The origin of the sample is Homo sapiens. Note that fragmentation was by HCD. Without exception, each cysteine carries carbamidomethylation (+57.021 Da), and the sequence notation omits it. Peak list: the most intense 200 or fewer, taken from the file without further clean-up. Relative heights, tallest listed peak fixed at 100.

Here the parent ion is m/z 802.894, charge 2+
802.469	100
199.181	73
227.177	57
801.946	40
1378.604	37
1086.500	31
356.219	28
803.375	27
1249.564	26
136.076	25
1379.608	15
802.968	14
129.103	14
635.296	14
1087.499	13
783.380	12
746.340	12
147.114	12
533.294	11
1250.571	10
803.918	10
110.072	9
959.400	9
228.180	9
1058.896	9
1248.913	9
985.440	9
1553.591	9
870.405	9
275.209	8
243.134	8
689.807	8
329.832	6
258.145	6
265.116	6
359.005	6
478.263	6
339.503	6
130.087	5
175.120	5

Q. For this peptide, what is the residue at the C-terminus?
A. Lysine, i.e. K.

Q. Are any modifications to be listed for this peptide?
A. No.

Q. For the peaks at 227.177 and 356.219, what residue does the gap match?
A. That is a gap of 129.042, so it matches glutamate (E) (residue mass 129.043).

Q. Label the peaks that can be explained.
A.
y1-H2O 129.103
y1-NH3 130.087
imm Y 136.076
y1 147.114
a2 199.181
b2 227.177
b2 isotope 228.180
int. LE 243.134
int. EK 258.145
int. YT 265.116
y2 275.209
b3 356.219
y4 533.294
y11^2 689.807
y12^2 746.340
y6 783.380
y8 985.440
y9 1086.500
y9 isotope 1087.499
y10 1249.564
y10 isotope 1250.571
y11 1378.604
y11 isotope 1379.608

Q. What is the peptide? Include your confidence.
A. LLEYTDSSYEEKK (99%)

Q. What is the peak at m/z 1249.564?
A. The m/z 1249.564 peak is y10, meaning the last 10 residues (YTDSSYEEKK), charge 1+.

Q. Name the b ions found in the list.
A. b2 and b3.